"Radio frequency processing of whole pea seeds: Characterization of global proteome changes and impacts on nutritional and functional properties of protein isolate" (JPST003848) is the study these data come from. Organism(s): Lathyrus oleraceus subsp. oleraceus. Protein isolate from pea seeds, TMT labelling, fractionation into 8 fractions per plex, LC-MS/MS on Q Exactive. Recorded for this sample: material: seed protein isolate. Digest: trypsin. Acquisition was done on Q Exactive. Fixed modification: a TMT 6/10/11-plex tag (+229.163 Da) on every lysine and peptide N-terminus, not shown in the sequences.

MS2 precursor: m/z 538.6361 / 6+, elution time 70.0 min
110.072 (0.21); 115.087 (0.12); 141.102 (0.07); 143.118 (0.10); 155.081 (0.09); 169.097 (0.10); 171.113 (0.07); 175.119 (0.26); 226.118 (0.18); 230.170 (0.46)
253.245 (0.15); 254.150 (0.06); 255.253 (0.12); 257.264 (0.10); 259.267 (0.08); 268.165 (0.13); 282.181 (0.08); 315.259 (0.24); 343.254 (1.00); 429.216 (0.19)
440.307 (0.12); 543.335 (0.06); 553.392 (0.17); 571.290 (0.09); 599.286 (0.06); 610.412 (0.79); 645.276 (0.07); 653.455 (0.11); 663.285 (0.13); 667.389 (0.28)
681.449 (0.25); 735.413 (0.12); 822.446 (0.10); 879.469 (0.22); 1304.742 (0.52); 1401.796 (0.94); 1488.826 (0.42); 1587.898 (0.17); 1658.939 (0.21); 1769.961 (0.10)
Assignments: y1 (175.119); y5 (667.389); y7 (879.469); y11 (1304.742); y12 (1401.796); y13 (1488.826); y14 (1587.898); y15 (1658.939); b1 (343.254); b2 (440.307); b3 (553.392); b4 (610.412); b5 (681.449); y16-NH3 (1769.961); a1 (315.259); a5 (653.455); AP-CO internal (141.102); LG-CO internal (143.118); PG internal (155.081); AP internal (169.097); LG internal (171.113); PQ internal (226.118); PLG internal (268.165); PAL internal (282.181); PALM[+15.9949] internal (429.216); PALM[+15.9949]M[+15.9949]S internal (663.285); H immonium (110.072); tag ion (230.170)
Assignment: LPLGAPALM[+15.9949]M[+15.9949]SPQAVSPGLVRPDLLHER (0.90)
Monoisotopic mass: 3225.7569 Da
Bond coverage: 13 of 27
Organism: Pisum sativum
Measured neutral mass: 3225.773 Da
Stretches of unproven order: P6-Q13, G18-R21, P22-D23, L24-E27